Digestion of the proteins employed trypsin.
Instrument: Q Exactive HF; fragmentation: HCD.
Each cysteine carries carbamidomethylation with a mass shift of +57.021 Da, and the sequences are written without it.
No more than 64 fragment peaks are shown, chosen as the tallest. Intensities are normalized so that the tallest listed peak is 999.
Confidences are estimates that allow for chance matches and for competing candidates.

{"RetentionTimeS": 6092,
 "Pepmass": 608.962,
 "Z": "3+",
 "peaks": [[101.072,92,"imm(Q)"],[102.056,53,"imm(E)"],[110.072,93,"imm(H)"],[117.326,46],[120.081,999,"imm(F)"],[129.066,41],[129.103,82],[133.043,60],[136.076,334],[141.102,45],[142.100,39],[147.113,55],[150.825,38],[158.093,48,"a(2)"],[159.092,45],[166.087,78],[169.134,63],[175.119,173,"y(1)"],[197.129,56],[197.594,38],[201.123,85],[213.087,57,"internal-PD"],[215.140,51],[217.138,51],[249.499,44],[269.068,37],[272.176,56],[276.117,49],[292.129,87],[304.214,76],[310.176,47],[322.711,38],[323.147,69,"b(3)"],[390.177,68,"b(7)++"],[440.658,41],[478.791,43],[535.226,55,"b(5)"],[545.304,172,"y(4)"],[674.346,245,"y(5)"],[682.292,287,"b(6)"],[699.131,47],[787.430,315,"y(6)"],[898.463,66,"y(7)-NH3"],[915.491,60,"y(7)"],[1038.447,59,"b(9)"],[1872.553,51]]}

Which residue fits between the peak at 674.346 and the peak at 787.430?
The separation is 113.084, consistent with leucine or isoleucine (L/I) at residue mass 113.084.

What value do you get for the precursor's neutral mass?
The m/z less the proton mass (1.00728), all multiplied by 3, is 1823.864 Da.

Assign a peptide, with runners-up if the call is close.
ANHPDFPMQIEQLER
Probability correct: 99%

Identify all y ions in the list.
y1, y4, y5, y6 and y7.